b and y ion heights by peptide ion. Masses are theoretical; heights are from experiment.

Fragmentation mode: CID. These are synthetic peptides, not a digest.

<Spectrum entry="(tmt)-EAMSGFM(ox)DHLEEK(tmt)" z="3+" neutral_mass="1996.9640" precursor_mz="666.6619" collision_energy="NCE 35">
<mz>634.361 747.445 626.270 505.318 442.756 376.276 682.812 811.855 1114.475 852.412 999.448 648.322 705.344 820.387 359.213 561.290 884.504</mz>
<ab>100 85 45 40 30 25 20 20 20 15 15 10 10 10 5 5 5</ab>
<label>"y3" "y4" "b9++" "y2" "y5++" "y1" "b10++" "b12++" "b8" "b6" "b7" "b4" "b5" "y12++" "b1" "b3" "y5"</label>
</Spectrum>

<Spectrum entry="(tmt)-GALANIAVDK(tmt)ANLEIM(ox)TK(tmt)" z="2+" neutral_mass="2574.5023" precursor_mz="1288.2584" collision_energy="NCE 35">
<mz>1054.609 1521.907 769.477 656.393 840.514 939.582 1839.074 920.041 1100.624 1482.904 761.457 1411.867 1952.158 1710.031 1636.934 542.350 1596.947 976.583 1807.040 1164.650 477.323 741.956 1093.612 471.313 737.443 624.359 866.485 1017.587 1736.003 1053.106 376.276 855.519 904.024 979.570 1109.648 1145.166 798.977 818.971 960.566 1050.100 1920.124</mz>
<ab>100 40 37 34 30 28 23 19 19 19 17 17 16 15 14 13 13 12 12 11 10 10 10 9 8 6 6 6 6 5 4 4 4 4 4 4 3 3 3 3 2</ab>
<label>"b9" "y9" "b6" "b5" "b7" "b8" "b14" "b14++" "b17++" "b11" "y9++" "b10" "b15" "b13" "y10" "b4" "b12" "b15++" "y12" "y8" "y2" "b11++" "y7" "b3" "y4" "y3" "y5" "y14++" "y11" "y15++" "y1" "b13++" "y12++" "y6" "y16++" "y17++" "b12++" "y10++" "y13++" "b16++" "y13"</label>
</Spectrum>

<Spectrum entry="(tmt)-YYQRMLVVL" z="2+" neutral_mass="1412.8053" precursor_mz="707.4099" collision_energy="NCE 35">
<mz>592.328 641.863 542.794 1021.586 1183.650 420.732 684.355 486.252 393.234 556.297 1084.581 858.523 365.736 231.170 730.464 840.457 971.497 1282.718</mz>
<ab>100 84 35 15 12 11 9 8 7 5 5 4 3 2 2 2 1 1</ab>
<label>"b7++" "b8++" "b6++" "y8" "b7" "b4++" "b3" "b5++" "b1" "b2" "b6" "y7" "y6++" "y2" "y6" "b4" "b5" "b8"</label>
</Spectrum>

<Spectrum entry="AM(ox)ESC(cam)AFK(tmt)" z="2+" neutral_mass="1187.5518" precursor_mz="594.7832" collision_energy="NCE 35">
<mz>376.276 523.344 813.291 970.487 754.412 841.444 666.222 435.154 377.710 559.265 219.080 348.122 485.747 421.226</mz>
<ab>100 70 37 37 36 30 25 15 14 12 10 10 7 1</ab>
<label>"y1" "y2" "b7" "y6" "y4" "y5" "b6" "b4" "y4++" "y7++" "b2" "b3" "y6++" "y5++"</label>
</Spectrum>

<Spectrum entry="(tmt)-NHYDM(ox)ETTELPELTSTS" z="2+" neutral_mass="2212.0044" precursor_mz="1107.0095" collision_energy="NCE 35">
<mz>1479.662 734.357 740.335 1366.578 909.924 853.383 960.448 683.793 847.441 759.362 1035.440 1136.488 976.483 1237.536 644.335 788.861 906.398 1003.964 1054.488 1077.531 1705.758 481.272 508.261 1818.842 344.213 619.271 1454.657 1569.684 1869.806</mz>
<ab>100 50 32 28 27 24 23 21 17 11 7 5 4 4 3 3 3 3 3 3 3 2 2 2 1 1 1 1 1</ab>
<label>"b10" "y7" "b10++" "b9" "b13++" "b12++" "b14++" "b9++" "y8" "b4" "b6" "b7" "y9" "b8" "b3" "b11++" "b5" "b15++" "b16++" "y10" "b12" "b2" "y5" "b13" "b1" "b8++" "y13" "y14" "y16"</label>
</Spectrum>